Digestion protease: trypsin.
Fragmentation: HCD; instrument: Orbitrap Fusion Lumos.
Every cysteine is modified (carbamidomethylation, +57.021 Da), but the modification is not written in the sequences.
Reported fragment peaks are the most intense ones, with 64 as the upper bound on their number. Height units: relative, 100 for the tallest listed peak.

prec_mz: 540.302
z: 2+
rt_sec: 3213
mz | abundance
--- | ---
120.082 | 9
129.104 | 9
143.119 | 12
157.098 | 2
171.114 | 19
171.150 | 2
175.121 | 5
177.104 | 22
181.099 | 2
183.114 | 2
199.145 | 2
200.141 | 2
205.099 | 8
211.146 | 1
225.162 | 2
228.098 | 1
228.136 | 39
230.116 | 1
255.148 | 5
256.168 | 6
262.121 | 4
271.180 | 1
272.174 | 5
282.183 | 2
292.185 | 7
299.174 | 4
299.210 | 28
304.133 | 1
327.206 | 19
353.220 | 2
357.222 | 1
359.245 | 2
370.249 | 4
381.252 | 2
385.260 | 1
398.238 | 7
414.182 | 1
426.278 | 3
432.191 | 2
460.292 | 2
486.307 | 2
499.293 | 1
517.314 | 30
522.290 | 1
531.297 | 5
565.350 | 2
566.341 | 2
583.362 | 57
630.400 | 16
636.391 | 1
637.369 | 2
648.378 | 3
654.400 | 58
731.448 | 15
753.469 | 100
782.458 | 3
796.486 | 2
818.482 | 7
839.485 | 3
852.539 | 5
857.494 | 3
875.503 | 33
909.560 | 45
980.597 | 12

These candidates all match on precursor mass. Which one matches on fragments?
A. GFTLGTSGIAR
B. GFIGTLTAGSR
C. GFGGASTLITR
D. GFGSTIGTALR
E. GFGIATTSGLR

D, GFGSTIGTALR. Matched b and y ion counts: 4 for A, 3 for B, 5 for C, 10 for D and 5 for E.

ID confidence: secure, 99%
Assigned peaks:
* 875.50 = y9
* 517.31 = y5
* 177.10 = a2
* 630.40 = y6
* 731.45 = y7
* 120.08 = immonium F
* 205.10 = b2
* 818.48 = y8
* 531.30 = precursor-H2O++
* 175.12 = y1
* 262.12 = b3
* 857.49 = y9-H2O
* 460.29 = y4
* 432.19 = b5-H2O
* 359.25 = y3
* 230.12 = internal GTA
* 357.22 = y7-H2O++
* 271.18 = y2-NH3
Probable co-eluting peptide: VAGVVAPTLPR, charge 2, m/z 540.34; its peaks: b2 171.11, b3 228.14, y2 272.17, b4 327.21, y3 385.26, b5 426.28, y4 486.31, y5 583.36, y6 654.40, y7 753.47, y8 852.54, y9 909.56, y10 980.60